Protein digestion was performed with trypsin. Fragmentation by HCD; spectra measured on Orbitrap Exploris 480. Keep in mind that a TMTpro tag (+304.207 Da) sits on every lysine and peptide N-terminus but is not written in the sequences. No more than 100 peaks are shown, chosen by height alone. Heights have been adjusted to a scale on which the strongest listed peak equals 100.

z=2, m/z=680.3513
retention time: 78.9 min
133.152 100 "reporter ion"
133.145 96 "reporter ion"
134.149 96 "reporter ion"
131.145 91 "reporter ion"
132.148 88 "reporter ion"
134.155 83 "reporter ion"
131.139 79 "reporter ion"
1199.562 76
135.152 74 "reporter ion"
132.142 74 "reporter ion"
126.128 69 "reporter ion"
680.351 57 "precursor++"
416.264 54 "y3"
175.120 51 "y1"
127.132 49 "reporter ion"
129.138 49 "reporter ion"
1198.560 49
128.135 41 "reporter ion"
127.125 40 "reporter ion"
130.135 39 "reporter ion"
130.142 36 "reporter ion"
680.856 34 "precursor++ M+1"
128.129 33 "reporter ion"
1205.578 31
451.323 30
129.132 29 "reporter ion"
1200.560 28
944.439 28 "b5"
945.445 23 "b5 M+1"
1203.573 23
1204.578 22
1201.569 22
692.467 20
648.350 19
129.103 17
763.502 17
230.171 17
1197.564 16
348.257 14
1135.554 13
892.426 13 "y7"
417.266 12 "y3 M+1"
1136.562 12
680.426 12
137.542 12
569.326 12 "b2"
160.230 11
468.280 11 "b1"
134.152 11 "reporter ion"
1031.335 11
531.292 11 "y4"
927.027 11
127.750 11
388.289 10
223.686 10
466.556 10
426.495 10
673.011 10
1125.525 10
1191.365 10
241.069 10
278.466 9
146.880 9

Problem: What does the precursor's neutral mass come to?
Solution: The neutral mass is 1358.688 Da, from (m/z − 1.00728) × 2.

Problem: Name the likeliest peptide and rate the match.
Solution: YTMEDIQR
ID confidence: 98%

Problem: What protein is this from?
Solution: Death-associated protein kinase 1 (Dapk1, Q80YE7), residues 1064 to 1071.

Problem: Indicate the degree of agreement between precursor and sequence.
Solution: The calculated m/z comes out at 680.3485, for an error of +4.1 ppm.

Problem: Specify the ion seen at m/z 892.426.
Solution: At m/z 892.426 the ion is y7, which denotes the last 7 residues (TMEDIQR), charge 1+.

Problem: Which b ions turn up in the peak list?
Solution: b1, b2 and b5.